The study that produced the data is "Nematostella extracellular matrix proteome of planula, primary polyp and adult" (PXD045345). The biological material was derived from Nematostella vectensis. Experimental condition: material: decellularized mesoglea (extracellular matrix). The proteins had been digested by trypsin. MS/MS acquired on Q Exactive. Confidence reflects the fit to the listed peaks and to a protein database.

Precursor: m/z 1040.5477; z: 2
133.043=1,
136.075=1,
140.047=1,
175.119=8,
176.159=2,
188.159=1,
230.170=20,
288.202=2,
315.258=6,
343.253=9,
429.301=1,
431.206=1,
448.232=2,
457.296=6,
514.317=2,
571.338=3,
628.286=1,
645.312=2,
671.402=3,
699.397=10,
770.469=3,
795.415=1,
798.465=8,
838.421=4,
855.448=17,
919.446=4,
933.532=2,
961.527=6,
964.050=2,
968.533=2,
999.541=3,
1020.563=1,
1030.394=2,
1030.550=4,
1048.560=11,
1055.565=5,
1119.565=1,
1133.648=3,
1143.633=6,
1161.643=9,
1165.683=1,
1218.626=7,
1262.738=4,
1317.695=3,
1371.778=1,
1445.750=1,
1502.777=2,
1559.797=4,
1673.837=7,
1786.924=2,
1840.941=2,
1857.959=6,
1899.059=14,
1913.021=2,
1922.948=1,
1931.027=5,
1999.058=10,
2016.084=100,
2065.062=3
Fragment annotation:
175.119	y1 +R
288.202	y2 +I
448.232	y3 +C(+57.02)
919.446	y8
1119.565	y10 +SI
343.253	b1 +(+229.16)-L
457.296	b2 +N
514.317	b3 +G
571.338	b4 +G
699.397	b5 +Q
798.465	b6 +V
961.527	b7 +Y
1048.560	b8 +S
1161.643	b9 +I
1371.778	b11 +PL
431.206	y3-17
645.312	y6-64
855.448	y8-64
968.533	y9-64
1055.565	y10-64
1218.626	y11-64
1317.695	y12-64
1445.750	y13-64
1502.777	y14-64
1559.797	y15-64
1673.837	y16-64
1030.550	b8-18
1143.633	b9-18
315.258	a1
429.301	a2
671.402	a5
770.469	a6
933.532	a7
1020.563	a8
1133.648	a9
133.043	immonium C(cam)
136.075	immonium Y
230.170	whole tag
Proposed peptide: (+229.16)-LNGGQVYSIPLGGM(+15.99)C(+57.02)IR (confident)
PTMs: a TMT 6/10/11-plex tag on the N-terminus, oxidation on M14 and carbamidomethylation on C15
Chemical formula: C87[13C]4H151N24[15N]O26S2
Calculated mass: 2079.0808 Da
Precursor mass error: +0.0 ppm
Intensity explained: 52%
Bonds covered: 13 of 16
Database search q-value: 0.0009
Taxon: Nematostella vectensis
Measured neutral mass: 2079.081 Da
Residues the ladder does not order: P10-L11, G12-M14